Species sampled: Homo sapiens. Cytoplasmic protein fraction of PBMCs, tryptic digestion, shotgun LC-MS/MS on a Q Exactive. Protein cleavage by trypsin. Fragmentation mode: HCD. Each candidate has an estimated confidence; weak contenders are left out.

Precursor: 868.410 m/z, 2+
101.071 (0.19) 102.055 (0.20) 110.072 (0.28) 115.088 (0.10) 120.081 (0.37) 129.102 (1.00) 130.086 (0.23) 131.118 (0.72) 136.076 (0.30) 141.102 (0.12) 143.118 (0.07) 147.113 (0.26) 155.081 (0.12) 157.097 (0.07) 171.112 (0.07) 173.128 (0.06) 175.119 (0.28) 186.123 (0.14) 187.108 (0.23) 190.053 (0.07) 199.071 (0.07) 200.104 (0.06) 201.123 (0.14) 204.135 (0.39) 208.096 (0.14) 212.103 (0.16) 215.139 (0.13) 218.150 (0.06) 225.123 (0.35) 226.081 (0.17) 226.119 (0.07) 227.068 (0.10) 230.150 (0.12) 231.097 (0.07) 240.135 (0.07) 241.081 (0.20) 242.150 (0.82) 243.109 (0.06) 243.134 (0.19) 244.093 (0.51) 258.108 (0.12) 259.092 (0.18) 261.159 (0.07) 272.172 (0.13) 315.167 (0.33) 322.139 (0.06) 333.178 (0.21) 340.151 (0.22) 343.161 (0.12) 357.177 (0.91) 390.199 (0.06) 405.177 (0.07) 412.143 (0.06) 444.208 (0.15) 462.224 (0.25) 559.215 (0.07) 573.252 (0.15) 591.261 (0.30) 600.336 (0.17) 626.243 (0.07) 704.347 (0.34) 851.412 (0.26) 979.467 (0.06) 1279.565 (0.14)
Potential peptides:
- LQDVGNEQFLEEEGK via the M+1 peak (confidence 90%)
PTMs: none | Molecular formula: C74H115N19O29 | Calculated monoisotopic mass: 1733.8108 Da | Explained intensity: 70% | Precursor neutral mass: 1734.805 Da (M+1 peak) | Stretches of unproven order: L1-Q2, G5-E7
Peak assignments:
101.07,Q immonium
102.06,E immonium
120.08,F immonium
129.10,y1-H2O
130.09,y1-NH3
147.11,y1
157.10,internal VG
186.12,y2-H2O
187.11,y2-NH3
204.14,y2
215.14,internal LE-CO
225.12,b2-NH3
231.10,internal EE-CO
241.08,internal EE-H2O
242.15,b2
243.13,internal LE
244.09,internal QD
258.11,internal EQ
259.09,internal EE
261.16,internal FL
315.17,y3-H2O
333.18,y3
340.15,b3-NH3
343.16,internal QDV
357.18,b3
405.18,internal EQF
444.21,y4-H2O
462.22,y4
573.25,y5-H2O
591.26,y5
704.35,y6
851.41,y7
979.47,y8
1279.57,y11